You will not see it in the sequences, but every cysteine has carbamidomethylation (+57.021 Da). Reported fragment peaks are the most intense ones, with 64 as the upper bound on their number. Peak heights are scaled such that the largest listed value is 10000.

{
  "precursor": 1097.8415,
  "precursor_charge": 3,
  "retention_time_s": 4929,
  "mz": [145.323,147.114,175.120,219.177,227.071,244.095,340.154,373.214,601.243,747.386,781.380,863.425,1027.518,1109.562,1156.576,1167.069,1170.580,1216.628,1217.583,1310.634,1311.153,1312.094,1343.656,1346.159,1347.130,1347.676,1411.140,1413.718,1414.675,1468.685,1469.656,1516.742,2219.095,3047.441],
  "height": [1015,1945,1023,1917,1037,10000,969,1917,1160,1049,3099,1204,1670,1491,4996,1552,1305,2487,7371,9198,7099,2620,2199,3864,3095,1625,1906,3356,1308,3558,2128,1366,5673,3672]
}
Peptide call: DQLDEAWTDERFPFQASVEFVFSSSPEK [very likely]
Modifications: none | Molecular formula: C149H211N35O50 | Calculated monoisotopic mass: 3290.5044 Da | Bond coverage: 12 of 27 | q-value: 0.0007 | Protein match: Tensin-2 (TNS2, Q63HR2) | Protein's organism: Homo sapiens | Order taken from the database: D1-Q2, L3-E5, E10-Q15, A16-V18, F20-V21, F22-S25, P26-E27
Peak identities:
y1	147.114
y3	373.214
y7	781.380
y9	1027.518
y10	1156.576
y13	1413.718
y19++	1109.562
y20++	1167.069
y21++	1217.583
y22++	1310.634
y23++	1346.159
b2	244.095
y8-NH3	863.425
b2-NH3	227.071
b3-NH3	340.154

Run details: Biological source: Homo sapiens. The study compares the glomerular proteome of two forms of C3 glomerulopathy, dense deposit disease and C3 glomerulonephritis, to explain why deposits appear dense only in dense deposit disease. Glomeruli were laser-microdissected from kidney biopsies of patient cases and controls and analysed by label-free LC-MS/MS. enzyme=trypsin.